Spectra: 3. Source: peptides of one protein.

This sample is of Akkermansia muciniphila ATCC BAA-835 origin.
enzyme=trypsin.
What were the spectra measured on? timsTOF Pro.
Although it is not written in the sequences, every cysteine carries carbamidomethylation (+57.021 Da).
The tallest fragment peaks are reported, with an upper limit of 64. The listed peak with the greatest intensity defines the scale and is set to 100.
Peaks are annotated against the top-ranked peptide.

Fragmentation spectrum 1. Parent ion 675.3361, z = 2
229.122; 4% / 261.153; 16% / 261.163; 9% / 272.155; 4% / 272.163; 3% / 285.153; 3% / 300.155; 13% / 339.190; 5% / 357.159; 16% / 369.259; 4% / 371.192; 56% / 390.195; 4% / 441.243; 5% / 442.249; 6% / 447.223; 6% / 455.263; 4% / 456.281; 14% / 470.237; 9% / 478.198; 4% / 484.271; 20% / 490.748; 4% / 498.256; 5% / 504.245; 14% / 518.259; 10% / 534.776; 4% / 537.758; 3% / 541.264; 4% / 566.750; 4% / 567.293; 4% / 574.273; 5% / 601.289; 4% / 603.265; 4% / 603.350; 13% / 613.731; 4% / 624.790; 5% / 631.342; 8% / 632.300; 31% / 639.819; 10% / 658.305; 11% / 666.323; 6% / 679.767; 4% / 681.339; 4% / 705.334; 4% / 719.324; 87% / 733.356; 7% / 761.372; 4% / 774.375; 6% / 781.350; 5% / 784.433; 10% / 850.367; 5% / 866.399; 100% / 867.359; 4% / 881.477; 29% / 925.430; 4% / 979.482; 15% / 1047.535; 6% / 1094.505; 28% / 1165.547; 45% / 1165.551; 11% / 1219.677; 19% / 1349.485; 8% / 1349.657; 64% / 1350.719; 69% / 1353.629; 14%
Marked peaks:
261.15 → y3
390.20 → y4
447.22 → y5
504.25 → y6
632.30 → y7
719.32 → y8
866.40 → y9
979.48 → y10
1094.51 → y11
1165.55 → y12
639.82 → y13(2+)
371.19 → b4
484.27 → b5
631.34 → b6
574.27 → y12-H2O(2+)
456.28 → a5
603.35 → a6
666.32 → precursor-H2O(2+)
1349.66 → precursor
300.16 → internal IAD
Suggested sequence: AIADIFSQGGEGGK
Match confidence: 99%

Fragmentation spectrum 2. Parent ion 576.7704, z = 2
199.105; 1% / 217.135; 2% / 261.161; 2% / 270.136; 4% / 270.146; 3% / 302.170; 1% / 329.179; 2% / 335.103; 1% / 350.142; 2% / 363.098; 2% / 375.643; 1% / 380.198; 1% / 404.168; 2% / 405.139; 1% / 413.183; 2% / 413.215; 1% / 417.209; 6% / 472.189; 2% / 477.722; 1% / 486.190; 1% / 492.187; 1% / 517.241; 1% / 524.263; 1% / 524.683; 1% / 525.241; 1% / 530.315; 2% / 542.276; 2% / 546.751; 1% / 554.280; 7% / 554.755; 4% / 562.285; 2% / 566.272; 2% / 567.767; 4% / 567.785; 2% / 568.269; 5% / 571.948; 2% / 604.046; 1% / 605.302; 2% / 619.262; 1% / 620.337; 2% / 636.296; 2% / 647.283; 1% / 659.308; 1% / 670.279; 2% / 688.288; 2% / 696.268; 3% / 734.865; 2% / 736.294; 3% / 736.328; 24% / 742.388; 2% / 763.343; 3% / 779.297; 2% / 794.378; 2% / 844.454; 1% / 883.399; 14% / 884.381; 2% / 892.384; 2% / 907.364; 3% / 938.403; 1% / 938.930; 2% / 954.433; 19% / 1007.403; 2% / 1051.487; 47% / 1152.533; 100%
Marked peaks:
736.33 → y6
883.40 → y7
954.43 → y8
477.72 → y8(2+)
1051.49 → y9
199.11 → b2
270.15 → b3
417.21 → b4
619.26 → b6
779.30 → b7
892.38 → b8
517.24 → y4-NH3
567.77 → precursor-H2O(2+)
568.27 → precursor-NH3(2+)
1152.53 → precursor
363.10 → internal SDC
Suggested sequence: TPAFSDCINK
Match confidence: 99%

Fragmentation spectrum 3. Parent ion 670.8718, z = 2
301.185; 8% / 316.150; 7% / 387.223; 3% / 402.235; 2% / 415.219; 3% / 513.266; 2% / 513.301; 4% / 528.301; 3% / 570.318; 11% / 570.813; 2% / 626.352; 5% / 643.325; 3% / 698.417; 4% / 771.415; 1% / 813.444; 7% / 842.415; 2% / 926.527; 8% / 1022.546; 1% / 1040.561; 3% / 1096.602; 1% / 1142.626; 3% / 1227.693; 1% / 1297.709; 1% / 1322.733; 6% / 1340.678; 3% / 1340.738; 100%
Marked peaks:
301.19 → y3
402.24 → y4
570.32 → y6
698.42 → y7
813.44 → y8
926.53 → y9
513.30 → y10(2+)
570.81 → y11(2+)
316.15 → b3
415.22 → b4
528.30 → b5
643.33 → b6
771.42 → b7
1040.56 → b10
1022.55 → b10-H2O
387.22 → a4
1340.74 → precursor
Suggested sequence: SLDVLDKPATPGK
Match confidence: 99%

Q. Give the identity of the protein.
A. Formate--tetrahydrofolate ligase (fhs, B2UN63).

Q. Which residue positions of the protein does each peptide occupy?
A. TPAFSDCINK (20-29), SLDVLDKPATPGK (48-60), AIADIFSQGGEGGK (406-419).

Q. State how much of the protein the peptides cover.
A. Together they cover 37 out of 557 residues (7%).